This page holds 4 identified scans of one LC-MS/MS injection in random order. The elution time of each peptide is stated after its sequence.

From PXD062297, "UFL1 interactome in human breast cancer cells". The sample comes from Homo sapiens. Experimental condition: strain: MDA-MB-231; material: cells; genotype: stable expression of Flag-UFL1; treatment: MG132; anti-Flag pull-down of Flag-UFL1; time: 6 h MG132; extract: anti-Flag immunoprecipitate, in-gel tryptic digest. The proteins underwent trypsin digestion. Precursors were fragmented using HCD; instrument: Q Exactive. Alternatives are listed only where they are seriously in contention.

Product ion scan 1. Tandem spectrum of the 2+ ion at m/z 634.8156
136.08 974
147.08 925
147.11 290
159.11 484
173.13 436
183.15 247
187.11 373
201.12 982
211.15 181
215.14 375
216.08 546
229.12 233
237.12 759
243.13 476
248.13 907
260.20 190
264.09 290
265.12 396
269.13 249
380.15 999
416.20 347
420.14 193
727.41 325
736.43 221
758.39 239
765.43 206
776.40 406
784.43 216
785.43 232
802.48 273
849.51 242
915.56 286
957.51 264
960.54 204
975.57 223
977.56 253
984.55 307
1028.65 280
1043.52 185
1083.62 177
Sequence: TYDLPGNFLTQ
Probability: 99%
Assigned peaks:
147.08: y1+
248.13: y2+
776.40: y7+
265.12: b2+
380.15: b3+
758.39: y7-H2O+
237.12: a2+
269.13: internal PGN
416.20: internal PGNF
136.08: imm. Y
Elution time: 22.7 minutes

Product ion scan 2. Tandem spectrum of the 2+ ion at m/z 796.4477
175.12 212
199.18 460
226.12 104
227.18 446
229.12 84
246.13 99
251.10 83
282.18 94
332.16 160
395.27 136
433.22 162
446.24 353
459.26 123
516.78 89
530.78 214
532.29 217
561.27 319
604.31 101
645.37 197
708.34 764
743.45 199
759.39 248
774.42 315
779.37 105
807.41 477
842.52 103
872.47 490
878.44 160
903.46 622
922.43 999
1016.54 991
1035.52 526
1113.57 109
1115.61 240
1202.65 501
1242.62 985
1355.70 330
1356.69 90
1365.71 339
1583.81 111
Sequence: LLYSVLEELVNSGR
Probability: 90%
Assigned peaks:
175.12: y1+
433.22: y4+
532.29: y5+
645.37: y6+
774.42: y7+
903.46: y8+
1016.54: y9+
1115.61: y10+
1202.65: y11+
1365.71: y12+
227.18: b2+
459.26: b4-H2O+
199.18: a2+
Elution time: 25.6 minutes

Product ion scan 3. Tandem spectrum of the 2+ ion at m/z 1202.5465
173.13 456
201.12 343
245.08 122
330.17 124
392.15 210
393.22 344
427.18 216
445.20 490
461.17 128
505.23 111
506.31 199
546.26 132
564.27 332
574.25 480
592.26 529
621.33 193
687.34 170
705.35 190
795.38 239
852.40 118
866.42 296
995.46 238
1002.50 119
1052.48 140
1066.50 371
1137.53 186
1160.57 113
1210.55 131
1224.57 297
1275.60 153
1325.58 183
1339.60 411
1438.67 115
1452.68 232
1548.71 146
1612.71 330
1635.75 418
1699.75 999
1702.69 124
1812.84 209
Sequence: SIEDFISC(cam)LDSAAEAC(pam)DIM(ox)VK
Probability: 90%
Assigned peaks:
393.22: y3+
506.31: y4+
621.33: y5+
795.38: y6+
866.42: y7+
995.46: y8+
1066.50: y9+
1137.53: y10+
1224.57: y11+
1339.60: y12+
1452.68: y13+
1612.71: y14+
1699.75: y15+
1812.84: y16+
201.12: b2+
330.17: b3+
445.20: b4+
592.26: b5+
705.35: b6+
1002.50: y9-CH4SO+
1160.57: y11-CH4SO+
1275.60: y12-CH4SO+
1548.71: y14-CH4SO+
1635.75: y15-CH4SO+
427.18: b4-H2O+
574.25: b5-H2O+
687.34: b6-H2O+
173.13: a2+
564.27: a5+
245.08: internal ED
392.15: internal EDF
505.23: internal IEDF
Elution time: 25.3 minutes

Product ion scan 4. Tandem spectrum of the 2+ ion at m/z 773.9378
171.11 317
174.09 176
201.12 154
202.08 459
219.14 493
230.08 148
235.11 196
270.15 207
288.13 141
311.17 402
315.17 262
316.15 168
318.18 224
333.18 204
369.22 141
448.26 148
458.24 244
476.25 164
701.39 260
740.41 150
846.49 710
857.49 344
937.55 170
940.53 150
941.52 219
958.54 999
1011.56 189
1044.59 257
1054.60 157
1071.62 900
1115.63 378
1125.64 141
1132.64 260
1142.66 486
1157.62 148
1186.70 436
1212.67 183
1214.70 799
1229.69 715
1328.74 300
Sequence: GLFSAITRPTAVNSL
Probability: 99%
Assigned peaks:
219.14: y2+
333.18: y3+
701.39: y7+
857.49: y8+
958.54: y9+
1071.62: y10+
1142.66: y11+
1229.69: y12+
171.11: b2+
318.18: b3+
476.25: b5+
846.49: b8+
1044.59: b10+
1115.63: b11+
1214.70: b12+
1328.74: b13+
201.12: y2-H2O+
315.17: y3-H2O+
316.15: y3-NH3+
940.53: y9-H2O+
941.52: y9-NH3+
1054.60: y10-NH3+
1125.64: y11-NH3+
1212.67: y12-NH3+
458.24: b5-H2O+
448.26: a5+
1186.70: a12+
174.09: internal NS-CO
202.08: internal NS
235.11: internal FS
270.15: internal PTA
369.22: internal PTAV
Elution time: 21.0 minutes